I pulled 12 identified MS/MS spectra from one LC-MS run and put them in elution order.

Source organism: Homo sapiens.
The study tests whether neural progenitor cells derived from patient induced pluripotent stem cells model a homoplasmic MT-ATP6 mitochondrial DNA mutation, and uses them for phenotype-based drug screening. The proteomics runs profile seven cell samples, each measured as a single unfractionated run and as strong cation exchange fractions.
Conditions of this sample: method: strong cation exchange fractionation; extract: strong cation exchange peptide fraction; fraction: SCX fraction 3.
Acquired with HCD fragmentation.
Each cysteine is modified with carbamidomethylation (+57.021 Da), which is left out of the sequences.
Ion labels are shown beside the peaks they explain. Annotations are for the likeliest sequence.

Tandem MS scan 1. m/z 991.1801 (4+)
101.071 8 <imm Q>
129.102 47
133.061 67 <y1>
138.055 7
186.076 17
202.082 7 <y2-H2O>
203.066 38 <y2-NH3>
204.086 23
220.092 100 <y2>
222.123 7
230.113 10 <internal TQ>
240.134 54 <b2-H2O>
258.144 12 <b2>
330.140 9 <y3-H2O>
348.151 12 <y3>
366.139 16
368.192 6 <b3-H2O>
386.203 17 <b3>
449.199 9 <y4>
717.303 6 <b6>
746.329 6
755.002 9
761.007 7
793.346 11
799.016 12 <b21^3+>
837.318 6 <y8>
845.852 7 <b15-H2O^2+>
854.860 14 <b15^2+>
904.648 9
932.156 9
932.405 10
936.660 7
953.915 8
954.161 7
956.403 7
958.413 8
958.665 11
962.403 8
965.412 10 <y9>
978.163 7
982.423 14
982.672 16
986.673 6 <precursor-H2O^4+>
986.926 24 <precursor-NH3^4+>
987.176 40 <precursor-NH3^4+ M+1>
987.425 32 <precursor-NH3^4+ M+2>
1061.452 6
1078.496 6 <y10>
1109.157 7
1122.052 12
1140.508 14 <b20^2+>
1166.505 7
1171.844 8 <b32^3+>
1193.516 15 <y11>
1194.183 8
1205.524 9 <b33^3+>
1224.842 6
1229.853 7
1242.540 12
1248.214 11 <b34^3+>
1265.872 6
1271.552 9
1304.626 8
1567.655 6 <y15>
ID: EKQSEDTNTESKESDTKNEVN(+0.98)GTSEDIKSEGDTQSN, probability 85%

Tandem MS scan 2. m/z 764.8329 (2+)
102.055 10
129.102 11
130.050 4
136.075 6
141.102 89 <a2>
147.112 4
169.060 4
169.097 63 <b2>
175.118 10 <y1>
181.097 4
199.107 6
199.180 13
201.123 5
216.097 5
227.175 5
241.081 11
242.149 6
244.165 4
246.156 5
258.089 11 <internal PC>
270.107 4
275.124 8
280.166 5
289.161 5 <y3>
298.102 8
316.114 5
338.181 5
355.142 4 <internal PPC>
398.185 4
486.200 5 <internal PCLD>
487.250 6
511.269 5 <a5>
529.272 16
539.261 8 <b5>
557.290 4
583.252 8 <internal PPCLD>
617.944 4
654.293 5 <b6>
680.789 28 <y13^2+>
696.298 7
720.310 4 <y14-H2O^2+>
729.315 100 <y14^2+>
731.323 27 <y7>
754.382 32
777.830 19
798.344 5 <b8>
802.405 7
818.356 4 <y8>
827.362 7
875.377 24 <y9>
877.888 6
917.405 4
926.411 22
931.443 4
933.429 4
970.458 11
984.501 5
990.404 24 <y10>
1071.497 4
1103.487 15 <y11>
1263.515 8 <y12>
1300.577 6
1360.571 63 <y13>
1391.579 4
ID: APPCLDGSPCANGGR, probability 99%

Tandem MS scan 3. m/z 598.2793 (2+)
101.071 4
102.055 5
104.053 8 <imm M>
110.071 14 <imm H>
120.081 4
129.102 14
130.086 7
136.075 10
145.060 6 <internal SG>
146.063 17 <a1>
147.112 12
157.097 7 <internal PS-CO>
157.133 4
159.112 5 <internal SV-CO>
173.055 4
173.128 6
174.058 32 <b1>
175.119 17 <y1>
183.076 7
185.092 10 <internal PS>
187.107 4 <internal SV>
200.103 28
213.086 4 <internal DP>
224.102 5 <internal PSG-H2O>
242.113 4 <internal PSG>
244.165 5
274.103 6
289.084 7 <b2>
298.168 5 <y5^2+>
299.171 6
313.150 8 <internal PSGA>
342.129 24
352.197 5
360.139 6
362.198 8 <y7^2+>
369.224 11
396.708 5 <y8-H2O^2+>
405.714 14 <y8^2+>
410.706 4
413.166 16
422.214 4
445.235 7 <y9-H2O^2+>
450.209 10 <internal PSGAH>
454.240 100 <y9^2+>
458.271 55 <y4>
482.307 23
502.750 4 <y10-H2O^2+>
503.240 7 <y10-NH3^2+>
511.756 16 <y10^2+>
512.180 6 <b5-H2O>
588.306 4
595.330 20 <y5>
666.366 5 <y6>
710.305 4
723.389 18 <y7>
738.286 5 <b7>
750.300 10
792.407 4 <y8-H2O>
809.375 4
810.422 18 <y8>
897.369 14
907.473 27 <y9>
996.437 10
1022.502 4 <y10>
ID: (+42.01)-MDPSGAHPSVR, probability 99%

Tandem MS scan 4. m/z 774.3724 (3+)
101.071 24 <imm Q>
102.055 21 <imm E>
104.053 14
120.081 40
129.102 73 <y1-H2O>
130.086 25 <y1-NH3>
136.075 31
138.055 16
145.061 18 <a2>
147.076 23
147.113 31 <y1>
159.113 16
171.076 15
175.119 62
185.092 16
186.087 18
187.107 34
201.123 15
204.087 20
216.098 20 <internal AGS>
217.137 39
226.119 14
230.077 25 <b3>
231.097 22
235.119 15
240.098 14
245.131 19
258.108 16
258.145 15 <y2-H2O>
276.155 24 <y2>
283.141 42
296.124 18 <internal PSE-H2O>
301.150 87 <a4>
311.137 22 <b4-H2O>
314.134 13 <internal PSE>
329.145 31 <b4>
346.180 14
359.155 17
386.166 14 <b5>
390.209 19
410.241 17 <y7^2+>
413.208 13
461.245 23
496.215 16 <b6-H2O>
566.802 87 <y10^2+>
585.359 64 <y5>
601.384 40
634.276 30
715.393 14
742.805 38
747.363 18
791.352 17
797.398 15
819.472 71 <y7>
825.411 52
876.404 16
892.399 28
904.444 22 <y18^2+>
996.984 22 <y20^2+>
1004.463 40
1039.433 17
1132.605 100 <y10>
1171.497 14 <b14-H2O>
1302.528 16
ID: GN(+0.98)GVGQSQAGSGSTPSEPHPVLEK, probability 90%

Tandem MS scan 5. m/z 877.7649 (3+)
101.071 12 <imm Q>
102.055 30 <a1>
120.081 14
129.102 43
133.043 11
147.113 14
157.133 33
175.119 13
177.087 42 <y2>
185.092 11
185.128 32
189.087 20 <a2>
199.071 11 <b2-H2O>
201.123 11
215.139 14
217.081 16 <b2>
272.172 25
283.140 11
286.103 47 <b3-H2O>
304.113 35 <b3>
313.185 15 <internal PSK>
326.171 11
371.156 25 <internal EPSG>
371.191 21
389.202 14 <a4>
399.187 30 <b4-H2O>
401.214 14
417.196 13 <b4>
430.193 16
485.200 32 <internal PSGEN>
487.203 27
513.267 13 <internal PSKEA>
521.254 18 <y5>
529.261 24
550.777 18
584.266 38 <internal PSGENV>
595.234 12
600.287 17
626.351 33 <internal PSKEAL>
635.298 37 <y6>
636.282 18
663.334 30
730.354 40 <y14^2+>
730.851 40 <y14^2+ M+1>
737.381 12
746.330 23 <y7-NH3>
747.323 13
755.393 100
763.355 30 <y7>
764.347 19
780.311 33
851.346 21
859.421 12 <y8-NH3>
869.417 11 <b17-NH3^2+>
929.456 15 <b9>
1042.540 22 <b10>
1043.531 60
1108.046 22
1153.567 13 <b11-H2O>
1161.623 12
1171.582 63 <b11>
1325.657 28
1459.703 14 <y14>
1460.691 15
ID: ESSLPSKEALEPSGENVIQNKESTG at M+1, probability 85%

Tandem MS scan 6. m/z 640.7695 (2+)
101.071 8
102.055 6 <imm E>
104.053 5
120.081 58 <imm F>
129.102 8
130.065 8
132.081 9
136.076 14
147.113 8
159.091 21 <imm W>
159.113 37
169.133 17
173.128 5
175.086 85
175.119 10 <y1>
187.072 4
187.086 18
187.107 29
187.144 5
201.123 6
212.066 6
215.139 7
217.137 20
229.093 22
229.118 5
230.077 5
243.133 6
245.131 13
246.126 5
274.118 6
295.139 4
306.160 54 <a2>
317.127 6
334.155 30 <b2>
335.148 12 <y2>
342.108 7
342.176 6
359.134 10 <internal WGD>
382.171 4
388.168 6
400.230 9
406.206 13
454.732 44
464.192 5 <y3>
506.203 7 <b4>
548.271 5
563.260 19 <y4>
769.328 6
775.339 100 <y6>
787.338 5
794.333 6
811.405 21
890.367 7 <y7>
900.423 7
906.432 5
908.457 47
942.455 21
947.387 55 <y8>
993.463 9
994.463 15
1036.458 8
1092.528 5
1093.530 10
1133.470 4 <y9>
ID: FWGDPDVECR, probability 99%
Another precursor seems to contribute: MGQAPSQSLLPPAQDQPR (3+), giving b3 317.127, y3 400.230, b8 787.338, y7 811.405, b9 900.423, y8 908.457

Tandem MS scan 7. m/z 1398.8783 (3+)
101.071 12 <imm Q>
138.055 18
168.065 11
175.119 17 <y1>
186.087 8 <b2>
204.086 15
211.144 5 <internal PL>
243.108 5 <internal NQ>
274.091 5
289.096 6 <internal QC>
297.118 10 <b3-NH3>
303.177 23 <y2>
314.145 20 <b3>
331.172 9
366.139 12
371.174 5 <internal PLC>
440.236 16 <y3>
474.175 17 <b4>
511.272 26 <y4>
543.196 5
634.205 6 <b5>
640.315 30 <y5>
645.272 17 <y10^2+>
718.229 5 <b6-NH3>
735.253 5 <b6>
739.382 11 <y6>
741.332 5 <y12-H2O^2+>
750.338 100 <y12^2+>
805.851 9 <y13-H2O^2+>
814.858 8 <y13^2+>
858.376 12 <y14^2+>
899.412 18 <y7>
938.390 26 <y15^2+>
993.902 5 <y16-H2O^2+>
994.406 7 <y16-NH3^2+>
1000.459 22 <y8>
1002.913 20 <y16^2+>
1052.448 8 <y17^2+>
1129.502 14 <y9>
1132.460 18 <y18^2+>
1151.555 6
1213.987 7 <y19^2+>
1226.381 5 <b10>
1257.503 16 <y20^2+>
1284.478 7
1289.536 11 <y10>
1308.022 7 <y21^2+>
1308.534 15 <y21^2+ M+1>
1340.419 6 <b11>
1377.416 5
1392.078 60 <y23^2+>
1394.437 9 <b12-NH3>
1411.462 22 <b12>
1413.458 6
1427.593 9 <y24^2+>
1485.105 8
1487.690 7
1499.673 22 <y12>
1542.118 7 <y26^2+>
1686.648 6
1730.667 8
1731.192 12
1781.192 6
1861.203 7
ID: ANQCCTSCEDNAPATSYCVECSEPLCETCVEAHQR at M+1, probability 85%

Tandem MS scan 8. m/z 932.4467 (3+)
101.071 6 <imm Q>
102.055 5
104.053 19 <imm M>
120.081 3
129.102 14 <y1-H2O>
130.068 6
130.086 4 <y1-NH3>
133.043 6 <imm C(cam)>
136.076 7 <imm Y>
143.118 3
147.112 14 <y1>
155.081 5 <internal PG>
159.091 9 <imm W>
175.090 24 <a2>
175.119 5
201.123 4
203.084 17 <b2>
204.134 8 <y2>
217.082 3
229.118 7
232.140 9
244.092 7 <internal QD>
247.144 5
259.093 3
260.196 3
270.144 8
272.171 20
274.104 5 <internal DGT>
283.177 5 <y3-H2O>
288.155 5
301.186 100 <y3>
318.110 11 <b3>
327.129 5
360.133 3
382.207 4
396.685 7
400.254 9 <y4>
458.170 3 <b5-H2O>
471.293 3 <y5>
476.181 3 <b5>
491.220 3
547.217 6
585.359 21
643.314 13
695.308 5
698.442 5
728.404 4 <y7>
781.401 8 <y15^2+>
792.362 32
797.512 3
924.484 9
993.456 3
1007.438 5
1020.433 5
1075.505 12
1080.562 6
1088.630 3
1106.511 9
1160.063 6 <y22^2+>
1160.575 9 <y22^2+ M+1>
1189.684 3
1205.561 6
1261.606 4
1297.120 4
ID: MADGTCQDAAIVGYKDSPSVWAAVPGK at M+1, probability 90%

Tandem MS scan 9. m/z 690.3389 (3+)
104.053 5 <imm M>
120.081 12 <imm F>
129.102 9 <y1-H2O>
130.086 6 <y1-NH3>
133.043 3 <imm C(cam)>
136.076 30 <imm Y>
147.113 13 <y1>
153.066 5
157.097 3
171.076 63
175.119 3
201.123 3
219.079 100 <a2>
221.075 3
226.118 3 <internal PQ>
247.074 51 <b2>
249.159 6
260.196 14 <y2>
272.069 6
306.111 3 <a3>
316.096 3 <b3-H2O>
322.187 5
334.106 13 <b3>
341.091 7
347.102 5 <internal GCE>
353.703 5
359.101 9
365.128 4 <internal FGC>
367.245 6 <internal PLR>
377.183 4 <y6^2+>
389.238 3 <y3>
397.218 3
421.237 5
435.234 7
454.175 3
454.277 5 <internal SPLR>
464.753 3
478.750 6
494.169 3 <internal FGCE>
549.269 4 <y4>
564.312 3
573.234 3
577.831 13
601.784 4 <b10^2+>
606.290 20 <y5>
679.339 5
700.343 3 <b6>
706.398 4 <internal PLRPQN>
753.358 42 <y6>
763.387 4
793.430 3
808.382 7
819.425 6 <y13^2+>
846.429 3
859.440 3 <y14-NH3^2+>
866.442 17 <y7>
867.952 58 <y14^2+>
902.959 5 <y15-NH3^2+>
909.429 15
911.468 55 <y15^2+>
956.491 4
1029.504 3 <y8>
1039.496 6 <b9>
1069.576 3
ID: DMSPLRPQNYLFGCELK at M+1, probability 90%

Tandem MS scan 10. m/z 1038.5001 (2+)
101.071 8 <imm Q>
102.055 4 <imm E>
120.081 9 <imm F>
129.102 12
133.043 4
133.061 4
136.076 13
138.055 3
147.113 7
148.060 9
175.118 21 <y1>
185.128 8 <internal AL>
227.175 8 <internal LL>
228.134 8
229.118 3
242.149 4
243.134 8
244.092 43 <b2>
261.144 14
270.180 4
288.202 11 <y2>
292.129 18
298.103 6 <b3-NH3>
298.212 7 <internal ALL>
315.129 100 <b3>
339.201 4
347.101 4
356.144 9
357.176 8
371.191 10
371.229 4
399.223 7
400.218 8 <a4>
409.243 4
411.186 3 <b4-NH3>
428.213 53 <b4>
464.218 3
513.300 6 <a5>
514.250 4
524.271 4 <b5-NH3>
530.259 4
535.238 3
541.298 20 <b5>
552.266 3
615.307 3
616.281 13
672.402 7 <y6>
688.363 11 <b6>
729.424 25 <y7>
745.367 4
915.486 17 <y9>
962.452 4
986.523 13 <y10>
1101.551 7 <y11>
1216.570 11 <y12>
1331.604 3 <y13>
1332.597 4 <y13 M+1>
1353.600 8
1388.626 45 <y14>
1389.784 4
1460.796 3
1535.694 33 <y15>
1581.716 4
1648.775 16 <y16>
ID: DQALLFGDDDAGEGPSSLIR, probability 99%

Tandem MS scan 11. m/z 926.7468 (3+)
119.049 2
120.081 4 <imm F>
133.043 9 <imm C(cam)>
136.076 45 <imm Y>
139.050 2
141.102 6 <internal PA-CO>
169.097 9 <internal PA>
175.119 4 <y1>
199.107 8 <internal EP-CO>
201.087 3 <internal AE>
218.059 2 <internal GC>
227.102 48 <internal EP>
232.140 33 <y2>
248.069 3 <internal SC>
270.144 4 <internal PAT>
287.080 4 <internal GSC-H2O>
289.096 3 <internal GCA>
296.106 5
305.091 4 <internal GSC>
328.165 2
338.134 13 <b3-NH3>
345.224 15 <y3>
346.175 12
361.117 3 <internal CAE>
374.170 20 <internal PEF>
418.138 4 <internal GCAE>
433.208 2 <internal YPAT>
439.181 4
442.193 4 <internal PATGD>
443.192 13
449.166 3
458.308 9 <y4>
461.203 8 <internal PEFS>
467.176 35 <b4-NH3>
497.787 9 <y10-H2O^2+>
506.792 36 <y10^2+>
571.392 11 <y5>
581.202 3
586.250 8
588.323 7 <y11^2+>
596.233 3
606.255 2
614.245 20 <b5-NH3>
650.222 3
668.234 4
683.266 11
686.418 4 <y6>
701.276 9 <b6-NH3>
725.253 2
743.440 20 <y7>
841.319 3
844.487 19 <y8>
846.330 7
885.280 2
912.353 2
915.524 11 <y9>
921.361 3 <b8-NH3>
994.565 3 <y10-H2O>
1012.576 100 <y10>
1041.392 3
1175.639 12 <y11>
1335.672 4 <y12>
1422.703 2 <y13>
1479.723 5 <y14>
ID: QEPEFSYGCAEGSCYPATGDLLIGR at M+1, probability 85%

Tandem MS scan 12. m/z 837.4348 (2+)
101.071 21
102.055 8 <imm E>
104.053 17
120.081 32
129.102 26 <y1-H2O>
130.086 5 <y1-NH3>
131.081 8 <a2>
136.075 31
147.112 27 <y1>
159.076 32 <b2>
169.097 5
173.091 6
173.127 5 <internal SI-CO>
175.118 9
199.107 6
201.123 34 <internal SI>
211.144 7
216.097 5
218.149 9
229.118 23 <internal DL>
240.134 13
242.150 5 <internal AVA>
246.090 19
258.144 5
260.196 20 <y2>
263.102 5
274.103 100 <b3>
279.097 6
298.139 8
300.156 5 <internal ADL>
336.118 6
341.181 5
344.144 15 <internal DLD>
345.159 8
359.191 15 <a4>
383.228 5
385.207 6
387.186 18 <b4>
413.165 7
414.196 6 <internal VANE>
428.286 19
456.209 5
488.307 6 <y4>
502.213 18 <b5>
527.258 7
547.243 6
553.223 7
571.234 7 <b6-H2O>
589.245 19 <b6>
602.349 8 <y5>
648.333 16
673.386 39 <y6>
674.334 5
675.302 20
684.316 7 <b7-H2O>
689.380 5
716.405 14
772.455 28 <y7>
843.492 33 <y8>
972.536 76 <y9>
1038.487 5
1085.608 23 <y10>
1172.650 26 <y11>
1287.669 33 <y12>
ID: SADLDSIEAVANEVLK, probability 99%